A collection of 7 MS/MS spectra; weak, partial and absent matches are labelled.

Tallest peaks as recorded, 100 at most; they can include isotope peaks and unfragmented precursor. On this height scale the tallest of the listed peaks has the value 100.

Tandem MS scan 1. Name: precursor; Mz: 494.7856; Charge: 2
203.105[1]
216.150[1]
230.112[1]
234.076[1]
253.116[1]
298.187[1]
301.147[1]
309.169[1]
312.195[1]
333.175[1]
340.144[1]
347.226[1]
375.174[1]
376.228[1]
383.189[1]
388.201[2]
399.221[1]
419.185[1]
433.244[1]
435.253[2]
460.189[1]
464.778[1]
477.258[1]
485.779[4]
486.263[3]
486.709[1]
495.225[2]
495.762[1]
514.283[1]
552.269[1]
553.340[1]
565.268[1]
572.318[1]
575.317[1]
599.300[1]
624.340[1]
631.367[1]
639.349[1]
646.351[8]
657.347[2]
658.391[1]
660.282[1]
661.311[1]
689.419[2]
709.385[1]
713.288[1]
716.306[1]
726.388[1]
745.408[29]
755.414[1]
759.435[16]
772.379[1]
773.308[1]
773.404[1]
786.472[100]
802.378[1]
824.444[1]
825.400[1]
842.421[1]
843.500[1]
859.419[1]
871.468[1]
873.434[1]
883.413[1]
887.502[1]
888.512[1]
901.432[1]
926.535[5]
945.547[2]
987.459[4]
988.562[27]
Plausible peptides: none found

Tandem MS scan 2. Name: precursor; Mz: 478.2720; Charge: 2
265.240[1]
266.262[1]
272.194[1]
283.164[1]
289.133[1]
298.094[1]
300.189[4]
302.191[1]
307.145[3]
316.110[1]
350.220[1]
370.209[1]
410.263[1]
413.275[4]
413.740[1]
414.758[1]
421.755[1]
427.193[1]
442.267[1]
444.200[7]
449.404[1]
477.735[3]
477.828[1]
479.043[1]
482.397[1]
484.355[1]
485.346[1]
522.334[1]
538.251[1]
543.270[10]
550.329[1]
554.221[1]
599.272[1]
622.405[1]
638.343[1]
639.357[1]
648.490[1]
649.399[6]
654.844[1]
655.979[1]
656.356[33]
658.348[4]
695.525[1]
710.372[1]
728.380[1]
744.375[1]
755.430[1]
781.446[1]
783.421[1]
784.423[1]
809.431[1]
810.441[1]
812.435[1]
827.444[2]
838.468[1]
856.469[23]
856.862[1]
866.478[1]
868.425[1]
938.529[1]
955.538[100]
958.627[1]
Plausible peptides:
* VK[Lactyl]LVHC[Carbamidomethyl]K	75%
Fragment assignments: a2 = 272.194, b2-17 = 283.164, y2-18 = 289.133, int. HC[Carbamidomethyl] = 298.094, b2 = 300.189, y2 = 307.145, int. LVH = 350.220, b3 = 413.275, y3 = 444.200, y4 = 543.270, b5 = 649.399, y5 = 656.356, b6 = 809.431, y6 = 856.469, parent = 955.538

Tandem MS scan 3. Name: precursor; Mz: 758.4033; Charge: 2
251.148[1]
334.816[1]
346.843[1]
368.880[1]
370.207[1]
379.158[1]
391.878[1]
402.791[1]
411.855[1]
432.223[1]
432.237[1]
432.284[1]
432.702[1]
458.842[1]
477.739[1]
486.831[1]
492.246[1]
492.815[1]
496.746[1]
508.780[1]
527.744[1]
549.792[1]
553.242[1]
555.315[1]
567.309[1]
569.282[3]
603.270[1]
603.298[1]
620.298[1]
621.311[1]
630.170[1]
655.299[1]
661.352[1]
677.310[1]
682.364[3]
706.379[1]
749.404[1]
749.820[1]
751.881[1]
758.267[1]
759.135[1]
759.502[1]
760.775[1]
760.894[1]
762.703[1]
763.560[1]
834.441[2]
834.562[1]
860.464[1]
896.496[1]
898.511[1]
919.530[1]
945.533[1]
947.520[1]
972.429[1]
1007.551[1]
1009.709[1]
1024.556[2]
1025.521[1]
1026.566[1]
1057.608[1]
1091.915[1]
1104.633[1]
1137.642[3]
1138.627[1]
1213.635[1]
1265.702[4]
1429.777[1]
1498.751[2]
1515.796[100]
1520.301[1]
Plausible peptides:
* SYQLQK[hydroxyisobutyryl]LHEQR	40%
Fragment assignments: b3 = 379.158, y3 = 432.223, b4 = 492.246, y4 = 569.282, b5 = 620.298, y5 = 682.364, y10-17^2 = 706.379, parent-18^2 = 749.404, b6 = 834.441, y6 = 896.496, a7 = 919.530, b7 = 947.520, y7 = 1024.556, y8 = 1137.642, b9 = 1213.635, y9 = 1265.702, parent = 1515.796

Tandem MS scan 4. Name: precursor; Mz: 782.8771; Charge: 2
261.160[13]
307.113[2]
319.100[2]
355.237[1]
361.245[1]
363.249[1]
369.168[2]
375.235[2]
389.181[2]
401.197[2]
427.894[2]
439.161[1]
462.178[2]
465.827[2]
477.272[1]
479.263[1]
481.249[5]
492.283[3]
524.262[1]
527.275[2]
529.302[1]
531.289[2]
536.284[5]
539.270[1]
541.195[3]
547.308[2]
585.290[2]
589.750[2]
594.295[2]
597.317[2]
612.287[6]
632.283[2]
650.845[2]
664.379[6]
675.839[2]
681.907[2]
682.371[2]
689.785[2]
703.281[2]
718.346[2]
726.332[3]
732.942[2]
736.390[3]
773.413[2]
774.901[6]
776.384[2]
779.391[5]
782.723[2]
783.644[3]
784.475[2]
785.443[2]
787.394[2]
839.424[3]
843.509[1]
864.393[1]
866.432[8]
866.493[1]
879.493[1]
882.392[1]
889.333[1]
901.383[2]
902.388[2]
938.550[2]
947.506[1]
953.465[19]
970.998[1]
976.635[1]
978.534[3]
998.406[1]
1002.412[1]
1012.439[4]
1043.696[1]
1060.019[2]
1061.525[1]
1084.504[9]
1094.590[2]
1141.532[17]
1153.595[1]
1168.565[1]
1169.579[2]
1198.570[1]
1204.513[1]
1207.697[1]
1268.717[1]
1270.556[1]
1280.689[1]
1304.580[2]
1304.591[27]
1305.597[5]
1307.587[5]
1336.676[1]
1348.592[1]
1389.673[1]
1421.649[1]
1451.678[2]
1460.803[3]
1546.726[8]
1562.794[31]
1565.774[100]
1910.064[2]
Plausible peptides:
* LFYGMSSDTAMK[hydroxyisobutyryl]K	85%
Backbone bonds with an ion: 11 of 12
Protein match: GMP reductase 1 (Gmpr, Q9DCZ1)
Fragment assignments: b2 = 261.160, y2 = 361.245, b4 = 481.249, y3 = 492.283, b5 = 612.287, y5 = 664.379, y12^2 = 726.332, y6 = 779.391, y7 = 866.432, b8 = 901.383, b8+i = 902.388, y8 = 953.465, b9 = 1002.412, y9 = 1084.504, y10 = 1141.532, b11 = 1204.513, y11 = 1304.591, y11+i = 1305.597, y12 = 1451.678

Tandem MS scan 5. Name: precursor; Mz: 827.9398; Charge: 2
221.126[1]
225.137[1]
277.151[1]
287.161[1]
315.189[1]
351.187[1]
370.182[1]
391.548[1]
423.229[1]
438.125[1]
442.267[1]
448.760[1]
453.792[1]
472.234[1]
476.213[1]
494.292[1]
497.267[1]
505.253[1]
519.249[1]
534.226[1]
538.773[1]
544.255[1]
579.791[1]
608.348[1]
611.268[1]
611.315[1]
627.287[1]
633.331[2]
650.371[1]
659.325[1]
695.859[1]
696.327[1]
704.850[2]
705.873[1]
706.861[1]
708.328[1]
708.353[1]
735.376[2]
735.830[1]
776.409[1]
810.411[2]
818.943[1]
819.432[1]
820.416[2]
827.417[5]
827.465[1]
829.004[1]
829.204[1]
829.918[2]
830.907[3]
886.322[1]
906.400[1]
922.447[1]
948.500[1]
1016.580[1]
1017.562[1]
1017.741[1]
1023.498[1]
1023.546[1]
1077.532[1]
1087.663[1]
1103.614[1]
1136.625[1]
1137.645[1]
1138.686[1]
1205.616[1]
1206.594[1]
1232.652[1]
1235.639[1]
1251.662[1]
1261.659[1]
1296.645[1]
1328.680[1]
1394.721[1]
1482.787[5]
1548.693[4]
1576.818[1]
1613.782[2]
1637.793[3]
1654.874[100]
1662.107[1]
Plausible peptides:
* ATHLESGLK[hydroxyisobutyryl]LQESR	35%
Fragment assignments: b4 = 423.229, y4 = 519.249, b7 = 696.327, parent-18^2 = 818.943, parent-17^2 = 819.432, y8 = 1016.580, b9 = 1023.546, y9 = 1103.614, b10 = 1136.625, y10 = 1232.652, y11-17 = 1328.680, y12 = 1482.787, parent = 1654.874

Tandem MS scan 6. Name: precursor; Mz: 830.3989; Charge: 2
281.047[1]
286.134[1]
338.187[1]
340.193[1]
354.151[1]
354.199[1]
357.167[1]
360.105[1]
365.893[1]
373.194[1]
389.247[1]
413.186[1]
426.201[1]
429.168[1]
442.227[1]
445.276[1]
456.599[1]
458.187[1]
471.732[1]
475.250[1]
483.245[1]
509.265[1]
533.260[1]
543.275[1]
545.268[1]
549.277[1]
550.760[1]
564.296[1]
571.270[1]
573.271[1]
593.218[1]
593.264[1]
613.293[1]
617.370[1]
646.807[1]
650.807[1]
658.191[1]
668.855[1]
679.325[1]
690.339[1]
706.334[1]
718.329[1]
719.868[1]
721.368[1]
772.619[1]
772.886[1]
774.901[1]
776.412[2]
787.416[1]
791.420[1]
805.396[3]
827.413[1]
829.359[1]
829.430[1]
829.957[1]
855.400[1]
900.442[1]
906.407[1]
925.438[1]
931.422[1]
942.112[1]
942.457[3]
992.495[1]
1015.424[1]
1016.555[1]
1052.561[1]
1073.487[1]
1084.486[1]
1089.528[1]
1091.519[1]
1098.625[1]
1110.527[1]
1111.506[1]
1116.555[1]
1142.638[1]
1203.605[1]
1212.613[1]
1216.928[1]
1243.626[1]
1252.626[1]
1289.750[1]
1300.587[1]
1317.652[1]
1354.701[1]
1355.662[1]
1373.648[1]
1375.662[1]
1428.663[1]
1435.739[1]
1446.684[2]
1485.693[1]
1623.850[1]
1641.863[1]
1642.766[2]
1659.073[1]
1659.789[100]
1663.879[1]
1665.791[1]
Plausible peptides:
* DVAGDIFHQQC[Carbamidomethyl]K[hydroxyisobutyryl]R	40%
Fragment assignments: b3 = 286.134, y2 = 389.247, b5 = 458.187, y6^2 = 471.732, a6 = 543.275, y7^2 = 545.268, y3 = 549.277, b6 = 571.270, y9-17^2 = 650.807, y10-17^2 = 679.325, b7 = 718.329, y12^2 = 772.886, y5 = 805.396, b8 = 855.400, y6-17 = 925.438, y6 = 942.457, y7 = 1089.528, b10 = 1111.506, y9 = 1317.652, y11-17 = 1428.663, b12 = 1485.693, parent = 1659.789

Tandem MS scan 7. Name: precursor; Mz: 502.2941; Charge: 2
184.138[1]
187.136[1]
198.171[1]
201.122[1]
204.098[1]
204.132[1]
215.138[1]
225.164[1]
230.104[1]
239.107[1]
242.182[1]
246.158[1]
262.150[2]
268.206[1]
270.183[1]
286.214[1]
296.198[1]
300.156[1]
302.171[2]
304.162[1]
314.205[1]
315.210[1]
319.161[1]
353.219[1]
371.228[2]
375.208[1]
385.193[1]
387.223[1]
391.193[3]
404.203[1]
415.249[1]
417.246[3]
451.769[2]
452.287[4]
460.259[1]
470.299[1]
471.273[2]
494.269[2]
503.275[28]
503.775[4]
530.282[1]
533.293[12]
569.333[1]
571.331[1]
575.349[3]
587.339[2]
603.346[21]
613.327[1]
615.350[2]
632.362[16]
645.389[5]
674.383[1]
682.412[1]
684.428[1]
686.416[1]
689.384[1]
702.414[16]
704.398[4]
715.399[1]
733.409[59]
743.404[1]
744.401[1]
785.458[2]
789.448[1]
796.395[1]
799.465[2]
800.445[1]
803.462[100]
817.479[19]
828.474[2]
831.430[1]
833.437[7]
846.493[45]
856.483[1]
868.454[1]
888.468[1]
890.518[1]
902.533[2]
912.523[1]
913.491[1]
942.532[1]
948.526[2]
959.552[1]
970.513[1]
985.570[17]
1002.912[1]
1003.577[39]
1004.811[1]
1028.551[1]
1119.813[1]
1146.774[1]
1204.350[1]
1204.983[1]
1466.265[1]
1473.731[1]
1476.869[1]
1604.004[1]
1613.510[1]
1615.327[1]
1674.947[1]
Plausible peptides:
* GVITVK[hydroxyisobutyryl]DGK with an M+1 precursor	90%
Backbone bonds with an ion: 7 of 8
Protein match: 60 kDa heat shock protein, mitochondrial (Hspd1, P63038)
Fragment assignments: y2 = 204.132, a3 = 242.182, b3 = 270.183, int. VIT-18 = 296.198, int. VIT = 314.205, y3 = 319.161, b4-18 = 353.219, b4 = 371.228, b5-18 = 452.287, b5 = 470.299, int. TVK[hydroxyisobutyryl]D = 530.282, y4 = 533.293, y5 = 632.362, b6 = 684.428, y6-18 = 715.399, y6 = 733.409, b7 = 799.465, y7-18 = 828.474, y7 = 846.493, b8 = 856.483

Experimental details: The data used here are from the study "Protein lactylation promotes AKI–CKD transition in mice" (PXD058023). The sample material stems from Mus musculus. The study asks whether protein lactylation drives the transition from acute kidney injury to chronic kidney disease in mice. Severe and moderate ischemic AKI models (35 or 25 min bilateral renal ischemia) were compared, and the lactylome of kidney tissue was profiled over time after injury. The proteins underwent trypsin digestion. Acquisition instrument: timsTOF Pro. These are deconvoluted peaks, so an ion of higher charge, the precursor included, can appear at its 1+ m/z.